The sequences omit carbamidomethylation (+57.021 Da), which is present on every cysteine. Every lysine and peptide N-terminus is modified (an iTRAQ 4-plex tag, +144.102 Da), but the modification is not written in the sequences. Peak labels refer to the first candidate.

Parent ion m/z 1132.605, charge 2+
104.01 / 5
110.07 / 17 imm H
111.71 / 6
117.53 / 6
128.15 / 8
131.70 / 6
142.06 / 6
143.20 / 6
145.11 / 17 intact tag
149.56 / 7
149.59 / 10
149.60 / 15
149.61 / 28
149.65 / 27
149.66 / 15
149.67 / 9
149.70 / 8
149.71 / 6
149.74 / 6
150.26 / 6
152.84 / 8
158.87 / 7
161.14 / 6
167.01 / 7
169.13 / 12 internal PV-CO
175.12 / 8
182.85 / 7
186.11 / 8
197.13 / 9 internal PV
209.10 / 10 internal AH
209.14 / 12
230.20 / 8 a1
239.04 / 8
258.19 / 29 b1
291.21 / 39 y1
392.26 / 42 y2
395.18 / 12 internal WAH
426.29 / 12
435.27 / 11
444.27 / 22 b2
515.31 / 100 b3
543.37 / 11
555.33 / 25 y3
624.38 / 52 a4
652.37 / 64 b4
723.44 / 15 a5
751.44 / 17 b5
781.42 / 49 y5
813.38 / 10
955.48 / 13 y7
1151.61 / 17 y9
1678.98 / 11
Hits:
1. LWAHVYAGAPVSSPEYTK, probability 99%
PTMs: only the fixed ones
Explained intensity: 65%
Bond coverage: 11 of 17
Taxon: Mus musculus
Observed mass: 2263.195 Da
Order taken from the database: Y6-A9, P10-V11, P14-E15

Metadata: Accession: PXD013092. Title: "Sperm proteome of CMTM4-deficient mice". Derived from Mus musculus. Cmtm4 knockout mice made by CRISPR-Cas9 show male infertility. Sperm proteins from pooled knockout and wild-type mice were compared by iTRAQ-labelled quantitative proteomics. Recorded for this sample: material: sperm; itraq mix: Cmtm4 knockout and wild type. Proteins were digested with trypsin. Acquisition instrument: Q Exactive.